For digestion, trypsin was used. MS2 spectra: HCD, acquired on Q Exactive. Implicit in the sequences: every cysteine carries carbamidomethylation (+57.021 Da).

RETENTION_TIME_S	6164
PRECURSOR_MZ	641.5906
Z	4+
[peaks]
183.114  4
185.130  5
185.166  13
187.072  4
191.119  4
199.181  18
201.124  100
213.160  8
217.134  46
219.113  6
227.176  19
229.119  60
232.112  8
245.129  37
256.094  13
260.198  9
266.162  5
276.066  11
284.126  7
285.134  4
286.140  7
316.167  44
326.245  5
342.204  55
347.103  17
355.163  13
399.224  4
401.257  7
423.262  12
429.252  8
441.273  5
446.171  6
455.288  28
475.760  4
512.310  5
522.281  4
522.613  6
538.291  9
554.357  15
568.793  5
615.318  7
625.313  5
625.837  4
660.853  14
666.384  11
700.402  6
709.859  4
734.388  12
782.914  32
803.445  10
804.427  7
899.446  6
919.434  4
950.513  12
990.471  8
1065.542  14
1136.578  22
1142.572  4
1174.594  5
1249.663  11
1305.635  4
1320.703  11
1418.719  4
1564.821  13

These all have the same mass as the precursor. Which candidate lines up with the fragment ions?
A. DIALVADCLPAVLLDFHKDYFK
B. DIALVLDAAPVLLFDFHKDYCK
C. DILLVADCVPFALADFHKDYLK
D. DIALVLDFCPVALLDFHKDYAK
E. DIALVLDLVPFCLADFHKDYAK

C, namely DILLVADCVPFALADFHKDYLK.

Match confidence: high, 99%
Fragment annotation:
internal-AL 185.130
internal-LV-CO 185.166
internal-AD 187.072
internal-FA-CO 191.119
internal-IL-CO 199.181
a2 201.124
internal-LV 213.160
internal-PF-CO 217.134
internal-FA 219.113
internal-IL 227.176
b2 229.119
internal-PF 245.129
y2 260.198
internal-HK 266.162
internal-DC 276.066
internal-FH 285.134
internal-VAD 286.140
internal-PFA 316.167
internal-LLV 326.245
b3 342.204
internal-ADC 347.103
internal-LVAD 399.224
y3 423.262
internal-PFAL 429.252
internal-VADC 446.171
b4 455.288
y7^2+ 475.760
y13^3+ 522.281
y13^3+ M+1 522.613
y4 538.291
b5 554.357
y9^2+ 568.793
internal-PFALAD 615.318
y11^2+ 660.853
y5 666.384
y12^2+ 734.388
y13^2+ 782.914
y6 803.445
y7 950.513
y8 1065.542
y9 1136.578
y10 1249.663
y11 1320.703
y13 1564.821